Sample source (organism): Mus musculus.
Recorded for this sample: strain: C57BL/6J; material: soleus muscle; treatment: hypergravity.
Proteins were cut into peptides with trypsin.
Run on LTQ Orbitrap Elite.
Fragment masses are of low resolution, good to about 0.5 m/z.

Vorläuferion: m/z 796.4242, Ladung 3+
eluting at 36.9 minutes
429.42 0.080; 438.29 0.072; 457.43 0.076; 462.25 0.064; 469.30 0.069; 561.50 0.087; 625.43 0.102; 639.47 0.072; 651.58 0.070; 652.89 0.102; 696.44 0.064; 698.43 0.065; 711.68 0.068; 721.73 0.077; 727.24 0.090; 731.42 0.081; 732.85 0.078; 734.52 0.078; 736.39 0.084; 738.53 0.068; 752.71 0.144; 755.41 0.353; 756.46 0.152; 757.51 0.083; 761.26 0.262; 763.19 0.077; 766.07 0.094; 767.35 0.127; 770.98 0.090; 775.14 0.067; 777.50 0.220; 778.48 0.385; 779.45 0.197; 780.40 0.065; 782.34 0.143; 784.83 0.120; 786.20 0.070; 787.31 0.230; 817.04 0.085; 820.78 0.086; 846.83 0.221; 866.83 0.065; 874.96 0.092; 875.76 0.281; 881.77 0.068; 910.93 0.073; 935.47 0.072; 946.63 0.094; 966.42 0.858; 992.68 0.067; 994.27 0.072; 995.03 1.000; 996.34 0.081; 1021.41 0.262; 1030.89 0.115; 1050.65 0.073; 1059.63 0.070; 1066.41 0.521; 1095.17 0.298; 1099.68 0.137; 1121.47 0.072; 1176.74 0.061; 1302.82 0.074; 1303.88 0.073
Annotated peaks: 462.25 [y_4], 561.50 [y_5 +V], 755.41 [y_7 +PP], 1099.68 [y_10 +SQE], 698.43 [y_13++ +PAK], 846.83 [y_16++ +PQA], 966.42 [y_19++ +PAA], 1030.89 [y_20++ +E], 1066.41 [y_21++ +A], 457.43 [b_4], 625.43 [b_6 +PA], 696.44 [b_7 +A], 992.68 [b_10 +PQA], 752.71 [b_15++], 817.04 [b_16++ +E], 1021.41 [b_20++], 1121.47 [b_22++ +LS], 738.53 [y_7-NH3], 756.46 [y_7 iso1]
First choice: AK[+57.0215]AEPAAPQAPAKSQEPPVDLSK
Reliability: 0.45
Not ruled out: [+57.0215]-AKAEPAAPQAPAKSQEPPVDLSK 0.20
Observed mass: 2386.251 Da